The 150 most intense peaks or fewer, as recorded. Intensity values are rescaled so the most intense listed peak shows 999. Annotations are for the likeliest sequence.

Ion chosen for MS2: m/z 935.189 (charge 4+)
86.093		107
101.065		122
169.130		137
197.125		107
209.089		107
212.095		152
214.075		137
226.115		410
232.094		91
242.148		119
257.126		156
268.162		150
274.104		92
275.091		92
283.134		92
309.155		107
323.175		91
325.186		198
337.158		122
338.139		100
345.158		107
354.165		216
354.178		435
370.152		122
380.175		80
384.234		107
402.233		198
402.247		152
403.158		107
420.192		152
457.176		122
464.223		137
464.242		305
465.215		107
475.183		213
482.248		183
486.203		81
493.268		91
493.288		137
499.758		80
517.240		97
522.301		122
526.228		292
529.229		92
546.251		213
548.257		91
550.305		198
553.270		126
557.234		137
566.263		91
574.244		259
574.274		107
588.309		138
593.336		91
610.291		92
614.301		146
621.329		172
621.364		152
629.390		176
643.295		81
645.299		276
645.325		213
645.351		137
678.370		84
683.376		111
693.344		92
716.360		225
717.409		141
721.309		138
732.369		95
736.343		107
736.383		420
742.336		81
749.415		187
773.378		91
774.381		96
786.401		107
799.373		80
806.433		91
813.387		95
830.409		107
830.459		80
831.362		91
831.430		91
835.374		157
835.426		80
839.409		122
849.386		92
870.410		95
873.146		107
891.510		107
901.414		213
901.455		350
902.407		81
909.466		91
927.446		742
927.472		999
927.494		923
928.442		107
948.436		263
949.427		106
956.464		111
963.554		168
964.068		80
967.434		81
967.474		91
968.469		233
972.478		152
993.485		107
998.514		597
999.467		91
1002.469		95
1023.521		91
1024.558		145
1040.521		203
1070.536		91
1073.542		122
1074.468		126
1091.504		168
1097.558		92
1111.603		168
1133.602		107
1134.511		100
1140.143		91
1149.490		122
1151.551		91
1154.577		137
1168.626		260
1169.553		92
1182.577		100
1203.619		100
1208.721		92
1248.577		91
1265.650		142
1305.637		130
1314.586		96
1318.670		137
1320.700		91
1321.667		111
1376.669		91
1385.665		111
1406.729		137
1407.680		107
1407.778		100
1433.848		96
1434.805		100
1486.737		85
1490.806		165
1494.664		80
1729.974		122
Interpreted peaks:
  402.233 y4
  588.309 y6
  645.325 y7
  716.360 y8
  830.409 y9
  927.446 y10
  464.223 y10++
  998.514 y11
  499.758 y11++
  1385.665 y14
  693.344 y14++
  968.469 y26+++
  1169.553 y32+++
  232.094 b2
  475.183 b5
  574.244 b6
  721.309 b7
  835.374 b8
  1002.469 b18++
  384.234 y4-H2O
  813.387 y9-NH3
  909.466 y10-H2O
  457.176 b5-H2O
  1074.468 b11-NH3
  546.251 a6
  928.442 y10 M+1
Assignment: (+57.02)-SSEGGVFNNAAQVWNHTFYWNC(+57.02)LAPNAGGEPTGK
Estimated confidence: 40%
Other possibilities: anything else (prob. 60%)
Precursor neutral mass: 3736.727 Da

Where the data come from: The sample material stems from Escherichia coli. Conditions of this sample: extract: phosphopeptide enrichment. Peptides were produced with trypsin as the protease. Instrument for these spectra: TripleTOF 5600.